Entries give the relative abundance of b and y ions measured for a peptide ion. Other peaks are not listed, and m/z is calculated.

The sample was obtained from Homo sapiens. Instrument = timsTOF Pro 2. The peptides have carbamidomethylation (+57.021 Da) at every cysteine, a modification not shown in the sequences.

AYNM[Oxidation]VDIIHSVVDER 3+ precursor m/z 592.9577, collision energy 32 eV
235.108	19	b2+
304.162	69	y2+
349.151	22	b3+
352.682	9	y6++
419.188	17	y3+
421.212	36	y7++
477.754	20	y8++
496.186	32	b4+
518.257	41	y4+
534.296	16	y9++
537.258	6	b9++
580.774	7	b10++
591.809	42	y10++
595.254	7	b5+
617.325	24	y5+
641.344	55	y11++
704.357	80	y6+
710.281	7	b6+
714.861	33	y12++
737.356	8	b13++
771.883	70	y13++
823.365	8	b7+
841.416	100	y7+
853.414	6	y14++
936.450	4	b8+
954.500	44	y8+
1067.584	14	y9+
1182.611	14	y10+
1281.680	3	y11+

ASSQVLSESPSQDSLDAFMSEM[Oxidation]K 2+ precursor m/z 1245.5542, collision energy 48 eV
374.167	100	b4+
510.223	100	y4+
586.320	98	b6+
641.263	75	y5+
673.352	91	b7+
788.332	31	y6+
802.394	68	b8+
859.369	96	y7+
889.426	66	b9+
1087.480	45	y9+
1601.682	78	y14+

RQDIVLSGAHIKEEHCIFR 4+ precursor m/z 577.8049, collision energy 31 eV
322.187	97	y2+
366.684	72	y5++
400.194	68	b3+
513.278	46	b4+
539.294	54	b10++
595.302	100	y4+
612.346	35	b5+
616.316	95	y9++
684.846	43	y10++
720.364	50	y11++
725.430	82	b6+
732.361	34	y5+
748.875	52	y12++
792.391	16	y13++
812.462	58	b7+
848.933	49	y14++
869.484	55	b8+
898.467	55	y15++
990.446	72	y7+
1118.541	35	y8+
1231.625	35	y9+

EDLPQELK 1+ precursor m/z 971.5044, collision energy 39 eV
455.214	39	b4+
517.298	49	y4+
583.272	16	b5+
614.351	100	y5+
712.315	30	b6+
825.399	25	b7+

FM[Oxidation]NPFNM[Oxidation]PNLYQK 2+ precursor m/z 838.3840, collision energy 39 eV
275.171	100	y2+
295.111	29	b2+
409.154	42	b3+
653.275	34	b5+
762.414	49	y6+
909.450	47	y7+
1023.493	54	y8+
1238.533	48	b10+
1267.614	51	y10+

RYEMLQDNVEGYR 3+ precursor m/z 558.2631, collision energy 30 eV
312.161	28	y5++
395.204	42	y3+
449.214	76	b3+
468.716	55	b7++
524.246	32	y4+
575.271	36	b9++
580.255	100	b4+
623.315	22	y5+
677.309	12	y11++
693.339	44	b5+
737.358	20	y6+
758.840	37	y12++
821.397	62	b6+
852.385	18	y7+
936.424	36	b7+
980.443	22	y8+
1050.467	9	b8+
1093.527	16	y9+
1149.536	15	b9+

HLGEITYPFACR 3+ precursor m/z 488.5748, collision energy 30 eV
251.150	46	b2+
277.131	38	y4++
308.172	25	b3+
325.658	34	y5++
406.187	10	y3+
437.214	37	b4+
550.298	67	b5+
553.255	66	y4+
565.287	19	b10++
650.308	100	y5+
651.346	63	b6+
813.371	33	y6+
814.409	28	b7+
914.419	17	y7+

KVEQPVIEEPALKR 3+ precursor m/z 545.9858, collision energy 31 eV
228.171	39	b2+
292.698	59	y5++
303.214	44	y2+
341.200	9	b6++
357.213	60	b3+
397.742	53	b7++
416.298	34	y3+
421.740	76	y7++
478.282	49	y8++
485.272	100	b4+
487.335	95	y4+
527.816	56	y9++
576.343	48	y10++
582.325	18	b5+
584.388	90	y5+
681.393	68	b6+
704.893	20	y12++
713.430	78	y6+
754.428	35	y13++
794.477	36	b7+
842.473	40	y7+
923.520	59	b8+
955.557	34	y8+
1052.562	58	b9+
1054.625	49	y9+
1279.737	14	y11+

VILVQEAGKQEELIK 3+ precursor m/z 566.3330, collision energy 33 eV
260.197	96	y2+
326.244	69	b3+
373.281	54	y3+
502.324	56	y4+
508.293	76	y9++
572.814	67	y10++
631.366	48	y5+
636.843	74	y11++
686.378	100	y12++
742.920	79	y13++
759.425	28	y6+
799.462	51	y14++
944.541	45	y8+
1015.578	51	y9+
1144.621	43	y10+